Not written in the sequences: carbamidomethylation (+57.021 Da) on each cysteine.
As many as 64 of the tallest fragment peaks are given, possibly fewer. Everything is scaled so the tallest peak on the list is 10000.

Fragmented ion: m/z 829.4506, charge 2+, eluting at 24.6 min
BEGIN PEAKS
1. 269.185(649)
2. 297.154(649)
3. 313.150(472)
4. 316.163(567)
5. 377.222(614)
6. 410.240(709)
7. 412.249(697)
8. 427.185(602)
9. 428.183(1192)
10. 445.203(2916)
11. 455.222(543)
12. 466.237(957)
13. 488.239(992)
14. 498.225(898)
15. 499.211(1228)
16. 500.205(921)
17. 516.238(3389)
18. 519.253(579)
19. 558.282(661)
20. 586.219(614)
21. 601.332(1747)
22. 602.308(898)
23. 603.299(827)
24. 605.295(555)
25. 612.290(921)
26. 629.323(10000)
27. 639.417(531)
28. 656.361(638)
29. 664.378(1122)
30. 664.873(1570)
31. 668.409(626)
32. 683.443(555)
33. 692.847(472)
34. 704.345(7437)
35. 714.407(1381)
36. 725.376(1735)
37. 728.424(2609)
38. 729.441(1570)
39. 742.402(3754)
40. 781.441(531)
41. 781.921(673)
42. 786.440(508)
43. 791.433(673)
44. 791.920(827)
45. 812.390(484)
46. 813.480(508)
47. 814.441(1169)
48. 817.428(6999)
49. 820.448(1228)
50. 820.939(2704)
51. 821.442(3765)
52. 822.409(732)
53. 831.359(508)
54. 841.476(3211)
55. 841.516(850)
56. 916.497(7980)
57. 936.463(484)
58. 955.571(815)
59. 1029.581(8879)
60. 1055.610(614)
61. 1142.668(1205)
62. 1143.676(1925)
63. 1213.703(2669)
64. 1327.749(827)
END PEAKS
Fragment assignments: 466.237 = y3 | 603.299 = y4 | 704.345 = y5 | 817.428 = y6 | 916.497 = y7 | 1029.581 = y8 | 1142.668 = y9 | 1213.703 = y10 | 1327.749 = y11 | 664.378 = y11++ | 728.424 = y12++ | 445.203 = b4 | 516.238 = b5 | 629.323 = b6 | 742.402 = b7 | 841.476 = b8 | 1055.610 = b10 | 313.150 = b3-H2O | 498.225 = b5-H2O | 499.211 = b5-NH3 | 725.376 = b7-NH3 | 601.332 = a6 | 714.407 = a7 | 813.480 = a8 | 820.448 = precursor-H2O++ | 820.939 = precursor-NH3++ | 664.873 = y11++ isotope | 821.442 = precursor-NH3++ isotope
Sequence: SDKNAIIVITHYQR
Est. probability: 99%
PTMs: none
Calculated mass: 1656.8948 Da
Share of listed intensity explained: 75%
Bond coverage: 10 of 13
Protein match: ATP-dependent transporter SufC (sufC, A0A1G5BKR8)
Residues: 193-206

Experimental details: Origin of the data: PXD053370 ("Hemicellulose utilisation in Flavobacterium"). The specimen is from Flavobacterium sp. F52. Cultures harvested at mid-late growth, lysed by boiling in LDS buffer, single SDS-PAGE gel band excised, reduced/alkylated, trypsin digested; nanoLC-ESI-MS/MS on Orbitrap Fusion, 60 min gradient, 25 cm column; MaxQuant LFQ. enzyme=trypsin. The instrument used was Orbitrap Fusion.